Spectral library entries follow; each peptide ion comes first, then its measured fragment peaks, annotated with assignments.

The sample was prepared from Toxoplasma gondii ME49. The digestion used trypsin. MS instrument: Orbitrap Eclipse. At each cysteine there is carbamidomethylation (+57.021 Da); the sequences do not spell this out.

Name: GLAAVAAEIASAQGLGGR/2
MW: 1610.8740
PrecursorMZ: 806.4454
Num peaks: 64
110.071 46
120.080 70
129.101 51
136.075 80
143.117 87 a2
171.112 98 b2
175.118 80 y1
183.148 34
185.092 36
185.165 39
197.128 66
211.144 52
215.138 35
228.135 33 int GLG
242.116 35
242.149 319 b3
268.165 48
285.192 75 a4
289.161 106 y3
296.197 58
299.170 41 int QGL
313.187 291 b4
339.204 43
341.220 33
356.231 44
367.234 86
384.223 112
384.266 53
412.256 98 b5
427.268 29
438.271 81
441.246 33
442.233 57
455.256 28
459.268 130 y5
483.291 96 b6
503.259 33
513.264 32
526.331 41 a7
554.327 46 b7
570.300 35 y6-NH3
584.311 58
587.326 113 y6
612.335 36
658.364 163 y7
683.373 89 b8
697.385 35
699.440 37
706.433 79
728.371 30 y8-NH3
745.396 416 y8
796.455 44 b9
799.410 31 y9-NH3
816.433 617 y9
929.517 474 y10
984.546 135
1040.552 34 y11-H2O
1058.561 540 y11
1111.601 45
1129.597 724 y12
1182.620 45 y13-H2O
1200.634 999 y13
1299.703 246 y14
1370.739 76 y15
Assignment confidence: 0.99